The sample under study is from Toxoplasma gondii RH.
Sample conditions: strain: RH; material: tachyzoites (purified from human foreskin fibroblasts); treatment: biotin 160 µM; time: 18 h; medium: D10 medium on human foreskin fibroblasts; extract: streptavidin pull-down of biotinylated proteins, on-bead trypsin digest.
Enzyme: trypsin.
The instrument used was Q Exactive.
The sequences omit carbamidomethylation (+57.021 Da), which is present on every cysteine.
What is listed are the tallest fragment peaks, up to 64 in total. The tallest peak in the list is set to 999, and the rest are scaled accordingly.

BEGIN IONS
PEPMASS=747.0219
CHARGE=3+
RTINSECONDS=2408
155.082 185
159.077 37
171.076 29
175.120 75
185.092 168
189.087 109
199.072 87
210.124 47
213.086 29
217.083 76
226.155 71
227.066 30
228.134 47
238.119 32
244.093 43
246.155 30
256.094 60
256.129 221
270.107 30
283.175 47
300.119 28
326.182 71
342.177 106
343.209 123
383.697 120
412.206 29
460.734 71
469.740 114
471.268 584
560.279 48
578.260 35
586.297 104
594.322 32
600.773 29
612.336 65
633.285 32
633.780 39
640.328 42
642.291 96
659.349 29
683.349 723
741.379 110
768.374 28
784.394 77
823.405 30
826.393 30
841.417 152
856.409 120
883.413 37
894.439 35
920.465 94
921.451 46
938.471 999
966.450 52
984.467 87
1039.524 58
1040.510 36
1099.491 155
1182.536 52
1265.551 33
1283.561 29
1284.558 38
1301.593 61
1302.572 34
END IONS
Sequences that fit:
- DTGPKLEDQDTTPGTPDGAPAR [99%]
Mods: none; Elemental formula: C92H147N27O38; Calculated monoisotopic mass: 2238.0400 Da; Intensity explained: 90%; Organism: Toxoplasma gondii; Observed mass: 2238.044 Da
Ion assignments: 938.471 y10+ | 683.349 y7+ | 471.268 y5+ | 256.129 internal-TGP | 155.082 internal-GP | 185.092 internal-PD-CO | 1099.491 b10+ | 841.417 y9+ | 343.209 y3+ | 856.409 b8+ | 383.697 y8-H2O++ | 469.740 y10++ | 741.379 b7+ | 189.087 a2+ | 342.177 y7++ | 586.297 y6+ | 642.291 b12-H2O++ | 920.465 y10-H2O+ | 199.072 b2-H2O+ | 984.467 b9+ | 784.394 y8+ | 217.083 b2+ | 175.120 y1+ | 226.155 internal-PK | 460.734 y10-H2O++ | 326.182 y3-NH3+ | 612.336 b6+ | 1301.593 b12+ | 256.094 b3-H2O+ | 1039.524 y11+ | 966.450 b9-H2O+ | 1182.536 b11-H2O+ | 283.175 internal-GPK | 921.451 y10-NH3+ | 244.093 internal-DQ | 1284.558 b12-NH3+ | 159.077 internal-TG | 238.119 internal-TGP-H2O | 594.322 b6-H2O+ | 270.107 internal-PDG | 823.405 y9-H2O+ | 246.155 y2+ | 412.206 y9-H2O++ | 213.086 internal-PD | 600.773 b11++